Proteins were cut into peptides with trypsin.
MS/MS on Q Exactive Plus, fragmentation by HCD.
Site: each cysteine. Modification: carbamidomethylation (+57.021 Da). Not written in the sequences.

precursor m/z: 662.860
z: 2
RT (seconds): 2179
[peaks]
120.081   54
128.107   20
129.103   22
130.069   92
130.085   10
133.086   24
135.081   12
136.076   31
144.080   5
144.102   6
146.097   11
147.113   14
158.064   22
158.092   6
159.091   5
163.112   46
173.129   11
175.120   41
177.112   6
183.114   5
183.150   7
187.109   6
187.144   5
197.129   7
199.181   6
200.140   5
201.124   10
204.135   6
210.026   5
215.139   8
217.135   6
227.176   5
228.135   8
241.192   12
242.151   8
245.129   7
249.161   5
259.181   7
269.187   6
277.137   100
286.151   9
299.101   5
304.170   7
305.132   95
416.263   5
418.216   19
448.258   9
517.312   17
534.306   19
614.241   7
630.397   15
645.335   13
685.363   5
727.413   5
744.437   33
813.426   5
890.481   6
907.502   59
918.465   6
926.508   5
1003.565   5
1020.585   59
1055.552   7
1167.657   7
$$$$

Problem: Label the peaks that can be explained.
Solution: imm. F (120.081), a1 (130.069), imm. Y (136.076), b1 (158.064), y1-NH3 (158.092), y1 (175.120), int(LT-CO) (187.144), int(LT-H2O) (197.129), int(NL-CO) (200.140), int(LT) (215.139), int(NL) (228.135), int(LQ) (242.151), a2 (277.137), y2-NH3 (286.151), b2 (305.132), y3 (416.263), b3 (418.216), y4 (517.312), y5 (630.397), y6-NH3 (727.413), y6 (744.437), y7-NH3 (890.481), y7 (907.502), y8-NH3 (1003.565), y8 (1020.585), y9 (1167.657)

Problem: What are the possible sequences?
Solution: [Delta:H(2)C(2)]-MFLYNLTLQR
Assignment confidence: 90%

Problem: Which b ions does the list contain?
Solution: b1, b2 and b3.

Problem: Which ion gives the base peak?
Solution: It is a2 at m/z 277.137: the first 2 residues (MF), charge 1+, minus CO.